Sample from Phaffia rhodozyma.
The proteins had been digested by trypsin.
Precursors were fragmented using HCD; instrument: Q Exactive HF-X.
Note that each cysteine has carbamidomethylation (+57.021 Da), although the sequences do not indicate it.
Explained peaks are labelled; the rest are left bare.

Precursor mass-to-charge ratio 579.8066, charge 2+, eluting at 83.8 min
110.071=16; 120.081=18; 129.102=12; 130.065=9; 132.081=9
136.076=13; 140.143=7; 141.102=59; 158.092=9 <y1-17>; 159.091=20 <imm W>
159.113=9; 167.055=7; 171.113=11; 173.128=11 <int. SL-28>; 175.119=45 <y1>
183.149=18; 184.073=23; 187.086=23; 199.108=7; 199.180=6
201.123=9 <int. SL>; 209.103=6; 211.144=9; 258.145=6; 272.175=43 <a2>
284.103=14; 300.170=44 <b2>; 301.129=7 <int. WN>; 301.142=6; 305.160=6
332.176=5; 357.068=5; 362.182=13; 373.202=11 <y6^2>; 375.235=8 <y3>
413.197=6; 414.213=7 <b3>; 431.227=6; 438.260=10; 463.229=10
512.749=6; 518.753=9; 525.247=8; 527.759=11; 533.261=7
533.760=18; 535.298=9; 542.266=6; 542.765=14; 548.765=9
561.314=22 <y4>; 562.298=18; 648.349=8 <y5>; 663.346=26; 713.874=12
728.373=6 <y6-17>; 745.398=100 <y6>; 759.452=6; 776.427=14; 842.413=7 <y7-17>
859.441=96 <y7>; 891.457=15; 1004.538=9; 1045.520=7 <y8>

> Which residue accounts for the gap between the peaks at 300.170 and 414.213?
With a residue mass of 114.043, asparagine (N) matches the gap of 114.043.

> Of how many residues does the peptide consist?
A total of 9 residues.

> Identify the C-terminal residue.
Arginine, symbol R.

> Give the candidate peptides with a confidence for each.
LWNPSWSLR
Conf.: 99%
Could also be: n/a

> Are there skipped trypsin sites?
No missed sites.

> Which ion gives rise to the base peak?
At m/z 745.398: y6, corresponding to the last 6 residues (PSWSLR), charge 1+.

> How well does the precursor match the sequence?
The theoretical m/z is 579.8064, which gives an error of +0.4 ppm.